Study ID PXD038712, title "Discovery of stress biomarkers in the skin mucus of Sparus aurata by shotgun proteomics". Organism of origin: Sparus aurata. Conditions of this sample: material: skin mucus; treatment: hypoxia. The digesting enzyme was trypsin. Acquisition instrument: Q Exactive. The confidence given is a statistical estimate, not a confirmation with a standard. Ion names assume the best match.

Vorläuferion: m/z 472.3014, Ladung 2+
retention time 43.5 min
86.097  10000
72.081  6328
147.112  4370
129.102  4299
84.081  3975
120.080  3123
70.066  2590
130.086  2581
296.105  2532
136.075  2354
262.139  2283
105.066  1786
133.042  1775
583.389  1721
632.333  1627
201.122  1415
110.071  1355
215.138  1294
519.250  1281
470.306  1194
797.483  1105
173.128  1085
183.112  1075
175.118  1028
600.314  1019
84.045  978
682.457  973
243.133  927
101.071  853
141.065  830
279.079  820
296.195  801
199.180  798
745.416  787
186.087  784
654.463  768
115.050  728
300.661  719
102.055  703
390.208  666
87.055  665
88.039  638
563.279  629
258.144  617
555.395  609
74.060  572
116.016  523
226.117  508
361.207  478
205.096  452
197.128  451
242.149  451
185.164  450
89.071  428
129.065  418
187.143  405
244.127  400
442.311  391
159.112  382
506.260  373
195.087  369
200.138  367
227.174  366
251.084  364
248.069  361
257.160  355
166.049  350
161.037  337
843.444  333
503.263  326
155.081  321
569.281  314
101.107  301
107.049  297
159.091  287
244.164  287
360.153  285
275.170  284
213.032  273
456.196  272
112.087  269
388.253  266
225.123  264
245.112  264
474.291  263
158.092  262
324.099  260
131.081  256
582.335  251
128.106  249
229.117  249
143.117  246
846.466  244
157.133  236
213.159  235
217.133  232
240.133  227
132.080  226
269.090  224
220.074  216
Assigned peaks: y1 = 147.112, y2 = 262.139, y3 = 361.207, y4 = 474.291, b4 = 470.306, b5 = 583.389, b6 = 682.457, b7 = 797.483, y1-18 = 129.102, y1-17 = 130.086, y2-18 = 244.127, y2-17 = 245.112, a4 = 442.311, a5 = 555.395, a6 = 654.463, Imm-V = 72.081, Imm-K-17 = 84.081, Imm-L/I = 86.097, Imm-D = 88.039, Imm-K = 101.107, Imm-R-17 = 112.087
Best match: RLSIIVDK
Conf.: highly likely, 95%
Modified residues: none
Elemental formula: C42H78N12O12
Calculated mass: 942.5862 Da
Mass error: +2.2 ppm
Bonds covered: 4 of 7
Precursor neutral mass: 942.588 Da
Probable co-eluting peptide: VTILEASGR/2 at m/z 473.27, with y1 = 175.118, b2 = 201.122, y4 = 390.208, y5 = 519.250, y6 = 632.333, y7 = 745.416, y8 = 846.466